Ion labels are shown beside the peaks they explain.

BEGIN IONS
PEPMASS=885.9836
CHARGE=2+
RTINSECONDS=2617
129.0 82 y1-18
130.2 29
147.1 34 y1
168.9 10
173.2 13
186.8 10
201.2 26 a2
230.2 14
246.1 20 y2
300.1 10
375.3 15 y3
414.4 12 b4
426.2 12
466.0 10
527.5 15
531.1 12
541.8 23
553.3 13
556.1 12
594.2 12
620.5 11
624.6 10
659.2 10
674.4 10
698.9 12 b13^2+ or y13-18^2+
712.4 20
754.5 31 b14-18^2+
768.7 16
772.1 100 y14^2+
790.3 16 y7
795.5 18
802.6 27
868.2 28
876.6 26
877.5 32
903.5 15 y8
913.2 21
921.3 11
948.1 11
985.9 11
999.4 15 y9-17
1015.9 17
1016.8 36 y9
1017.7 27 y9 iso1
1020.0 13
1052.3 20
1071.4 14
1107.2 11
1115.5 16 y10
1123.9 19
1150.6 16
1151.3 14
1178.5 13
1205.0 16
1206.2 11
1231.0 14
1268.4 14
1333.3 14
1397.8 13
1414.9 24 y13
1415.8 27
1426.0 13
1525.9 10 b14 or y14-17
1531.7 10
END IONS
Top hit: DIKGQNVLLTENAEVK
Confidence: 99%
Modifications: none
Elemental formula: C76H131N21O27
Intensity explained: 40%
Cleavages seen: 10 of 15
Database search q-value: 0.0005
Observed mass: 1769.953 Da
Order not shown by the fragments: D1-I2, Q5-N6, T10-A13

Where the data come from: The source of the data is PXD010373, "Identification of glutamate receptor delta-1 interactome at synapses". The sample material stems from Mus musculus. The study maps proteins that bind the glutamate receptor delta-1 (GluD1) at developing synapses, to explain how it organises inhibitory synapses. GluD1 was immunoprecipitated from synaptic membrane fractions of postnatal day 15 mouse brains in three independent replicates, each compared with a control pull-down using total rabbit IgG. Sample details: strain: Swiss; material: brain synaptic membrane fraction; time: postnatal day 15; extract: immunoprecipitation, on-bead tryptic digest. For digestion, trypsin was used. Mass spectrometer Orbitrap Fusion Lumos, fragmentation HCD. Fragment tolerance: 0.5 m/z.